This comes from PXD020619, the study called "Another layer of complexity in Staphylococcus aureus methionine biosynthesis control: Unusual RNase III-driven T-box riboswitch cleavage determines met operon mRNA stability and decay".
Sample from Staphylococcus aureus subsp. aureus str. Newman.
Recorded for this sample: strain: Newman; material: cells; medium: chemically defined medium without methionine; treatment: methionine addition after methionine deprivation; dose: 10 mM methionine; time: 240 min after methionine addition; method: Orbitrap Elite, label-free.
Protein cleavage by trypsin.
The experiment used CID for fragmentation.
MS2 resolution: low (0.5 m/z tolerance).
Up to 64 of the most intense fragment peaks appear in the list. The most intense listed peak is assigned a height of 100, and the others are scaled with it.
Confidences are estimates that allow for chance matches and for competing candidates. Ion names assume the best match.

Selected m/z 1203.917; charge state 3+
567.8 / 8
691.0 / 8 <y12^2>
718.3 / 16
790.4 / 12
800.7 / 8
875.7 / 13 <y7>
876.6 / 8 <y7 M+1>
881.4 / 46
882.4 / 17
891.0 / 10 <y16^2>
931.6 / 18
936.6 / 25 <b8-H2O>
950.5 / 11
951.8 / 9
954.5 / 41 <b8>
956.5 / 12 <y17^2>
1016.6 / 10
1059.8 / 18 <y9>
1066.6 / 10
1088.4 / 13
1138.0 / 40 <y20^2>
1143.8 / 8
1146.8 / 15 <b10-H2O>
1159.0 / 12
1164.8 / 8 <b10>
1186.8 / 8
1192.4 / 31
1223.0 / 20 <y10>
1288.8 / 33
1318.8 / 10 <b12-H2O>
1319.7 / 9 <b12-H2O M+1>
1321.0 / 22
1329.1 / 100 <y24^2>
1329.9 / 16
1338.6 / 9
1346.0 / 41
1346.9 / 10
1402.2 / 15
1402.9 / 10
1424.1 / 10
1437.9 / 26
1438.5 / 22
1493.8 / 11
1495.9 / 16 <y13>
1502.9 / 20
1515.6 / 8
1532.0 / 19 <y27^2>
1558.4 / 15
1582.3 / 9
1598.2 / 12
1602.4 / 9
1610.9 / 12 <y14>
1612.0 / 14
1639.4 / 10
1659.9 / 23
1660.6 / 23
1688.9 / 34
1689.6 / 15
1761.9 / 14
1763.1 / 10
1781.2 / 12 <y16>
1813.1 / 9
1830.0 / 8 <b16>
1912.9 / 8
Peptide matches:
1. HPVDVC[Carbamidomethyl]FVPIGDNFTMGIDDASYAINEFIKPK (fairly confident)
Formula: C164H245N39O49S2; Backbone bonds with an ion: 12 of 31; Neutral mass: 3608.729 Da; Order not fixed by the main ion series: H1-V5, C6-V8, P9-I10, G11-D12, N13-T15, G17-I18, A21-S22, A24-I25, N26-K32